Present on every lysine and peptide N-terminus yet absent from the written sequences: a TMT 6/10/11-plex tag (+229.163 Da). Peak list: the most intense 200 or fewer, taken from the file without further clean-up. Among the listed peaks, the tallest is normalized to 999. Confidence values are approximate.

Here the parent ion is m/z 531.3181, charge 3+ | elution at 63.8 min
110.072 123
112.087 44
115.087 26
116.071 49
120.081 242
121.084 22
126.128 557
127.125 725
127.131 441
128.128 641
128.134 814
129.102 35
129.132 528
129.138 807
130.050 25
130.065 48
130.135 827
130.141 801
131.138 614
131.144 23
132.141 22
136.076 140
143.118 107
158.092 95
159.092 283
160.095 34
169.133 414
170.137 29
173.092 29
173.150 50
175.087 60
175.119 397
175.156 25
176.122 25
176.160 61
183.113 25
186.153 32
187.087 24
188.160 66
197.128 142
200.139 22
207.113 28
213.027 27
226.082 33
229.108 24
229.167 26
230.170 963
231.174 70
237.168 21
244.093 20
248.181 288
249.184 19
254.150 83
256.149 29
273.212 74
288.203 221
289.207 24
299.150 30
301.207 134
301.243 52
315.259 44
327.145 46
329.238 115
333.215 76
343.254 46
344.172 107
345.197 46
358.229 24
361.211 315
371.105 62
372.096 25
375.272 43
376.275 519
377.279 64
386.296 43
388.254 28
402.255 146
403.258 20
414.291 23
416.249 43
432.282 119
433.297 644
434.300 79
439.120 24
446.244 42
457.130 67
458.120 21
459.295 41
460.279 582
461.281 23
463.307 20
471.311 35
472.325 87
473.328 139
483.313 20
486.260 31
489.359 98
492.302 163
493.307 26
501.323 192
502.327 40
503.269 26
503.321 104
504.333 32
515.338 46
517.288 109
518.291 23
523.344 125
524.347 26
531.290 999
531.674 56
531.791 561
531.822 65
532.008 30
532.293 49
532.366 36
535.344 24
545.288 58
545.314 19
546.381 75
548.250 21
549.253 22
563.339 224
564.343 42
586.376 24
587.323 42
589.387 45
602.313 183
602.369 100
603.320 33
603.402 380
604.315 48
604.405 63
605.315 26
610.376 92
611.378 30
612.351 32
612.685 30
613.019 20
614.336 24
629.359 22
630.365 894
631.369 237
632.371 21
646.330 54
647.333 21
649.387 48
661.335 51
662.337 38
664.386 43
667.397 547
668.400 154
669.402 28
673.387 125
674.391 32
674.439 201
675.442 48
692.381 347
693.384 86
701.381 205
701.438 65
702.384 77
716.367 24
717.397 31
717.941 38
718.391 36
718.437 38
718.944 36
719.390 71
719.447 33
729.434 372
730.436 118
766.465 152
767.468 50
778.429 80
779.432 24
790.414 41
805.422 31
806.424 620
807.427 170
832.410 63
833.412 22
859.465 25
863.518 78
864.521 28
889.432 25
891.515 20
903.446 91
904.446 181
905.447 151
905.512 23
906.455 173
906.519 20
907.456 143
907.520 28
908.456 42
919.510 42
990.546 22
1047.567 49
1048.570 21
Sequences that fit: {"ATVEVPVGSFK": 0.99}
Mods: only the fixed ones
Formula: C68[13C]8H124N14[15N]2O20
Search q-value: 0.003
Protein: Plectin (PLEC, A0A9L0RSR0)
Protein's organism: Equus caballus
Observed mass: 1590.932 Da
Assignments: whole tag = 230.17 | b4 = 630.37 | tag reporter = 130.14 | tag reporter = 128.13 | tag reporter = 129.14 | tag reporter = 130.14 | tag reporter = 127.13 | tag reporter = 128.13 | tag reporter = 131.14 | tag reporter = 126.13 | y4 = 667.40 | tag reporter = 129.13 | y1 = 376.28 | tag reporter = 127.13 | b5 = 729.43 | F immonium = 120.08 | b4 M+1 = 631.37 | b3 = 501.32 | y4 M+1 = 668.40 | y5 = 766.47 | b2 = 402.26 | a3 = 473.33 | b1 = 301.21 | y2 = 523.34 | b5 M+1 = 730.44 | a4 = 602.37 | y3 = 610.38 | internal-PVG = 254.15 | y6 = 863.52 | a1 = 273.21 | whole tag M+1 = 231.17 | a5 = 701.44 | y1 M+1 = 377.28 | y5 M+1 = 767.47 | y4-H2O = 649.39 | b3 M+1 = 502.33 | b4-H2O = 612.35 | y3 M+1 = 611.38 | y6 M+1 = 864.52 | y4 M+2 = 669.40 | y2 M+1 = 524.35 | tag reporter = 131.14 | F immonium M+1 = 121.08 | tag reporter M+1 = 132.14 | b4 M+2 = 632.37 | b2 M+1 = 403.26 | b3-H2O = 483.31

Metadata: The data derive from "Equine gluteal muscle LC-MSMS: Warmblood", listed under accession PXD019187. The sample was obtained from Equus caballus. Sample conditions: strain: Warmblood; material: gluteus medius muscle; mixed groups: myofibrillar myopathy and control horses in one TMT10 set; extract: RIPA buffer protein extract, tryptic peptides. Digestion: trypsin. Source instrument: Q Exactive HF.